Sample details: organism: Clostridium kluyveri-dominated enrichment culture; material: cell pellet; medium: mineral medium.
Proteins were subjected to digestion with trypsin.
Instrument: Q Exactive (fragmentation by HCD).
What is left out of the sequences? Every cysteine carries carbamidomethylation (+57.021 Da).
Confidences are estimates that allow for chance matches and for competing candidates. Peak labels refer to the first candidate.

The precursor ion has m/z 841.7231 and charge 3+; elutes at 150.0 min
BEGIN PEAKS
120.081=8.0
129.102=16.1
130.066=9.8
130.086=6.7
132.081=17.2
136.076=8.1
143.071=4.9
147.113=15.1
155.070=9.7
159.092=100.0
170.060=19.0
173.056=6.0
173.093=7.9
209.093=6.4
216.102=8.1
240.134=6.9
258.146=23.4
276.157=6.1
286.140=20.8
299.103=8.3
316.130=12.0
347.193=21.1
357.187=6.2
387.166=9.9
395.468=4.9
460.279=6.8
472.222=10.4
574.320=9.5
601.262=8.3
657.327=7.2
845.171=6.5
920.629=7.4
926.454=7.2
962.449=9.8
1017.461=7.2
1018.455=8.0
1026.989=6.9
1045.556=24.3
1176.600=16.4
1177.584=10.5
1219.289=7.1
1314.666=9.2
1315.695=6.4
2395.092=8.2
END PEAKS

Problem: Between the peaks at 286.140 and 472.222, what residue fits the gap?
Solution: Gap of 186.082 observed, consistent with residue mass 186.079 for tryptophan (W).

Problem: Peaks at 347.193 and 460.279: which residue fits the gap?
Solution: With a residue mass of 113.084, leucine or isoleucine (L/I) matches the gap of 113.086.

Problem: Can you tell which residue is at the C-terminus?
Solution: Lysine [K].

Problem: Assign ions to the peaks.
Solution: 147.11: y1 +K | 276.16: y2 +E | 347.19: y3 +A | 460.28: y4 +I | 574.32: y5 +N | 1045.56: y10 | 1176.60: y11 +M | 657.33: y12^2 +H | 926.45: y16^2 | 173.06: b2 +DG | 286.14: b3 +L | 472.22: b4 +W | 601.26: b5 +E | 129.10: y1-18 | 130.09: y1-17 | 130.07: y2-17^2 | 1017.46: y18-18^2 | 258.15: a3 | 173.09: internal TA | 316.13: internal WE | 387.17: internal WEA | 120.08: imm. F | 136.08: imm. Y | 159.09: imm. W

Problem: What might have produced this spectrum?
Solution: DGLWEAFNNYHMGITAENIAEK
Confidence in the match: 99%

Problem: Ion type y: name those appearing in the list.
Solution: y1, y2, y3, y4, y5, y10, y11, y12 and y16.

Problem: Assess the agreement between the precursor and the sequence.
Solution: Against the calculated m/z of 841.7252, the error is -2.4 ppm.

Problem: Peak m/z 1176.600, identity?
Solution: The peak at m/z 1176.600 comes from y11, that is, the last 11 residues (MGITAENIAEK), charge 1+.

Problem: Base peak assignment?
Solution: m/z 159.092 represents imm. W, namely the immonium ion of tryptophan.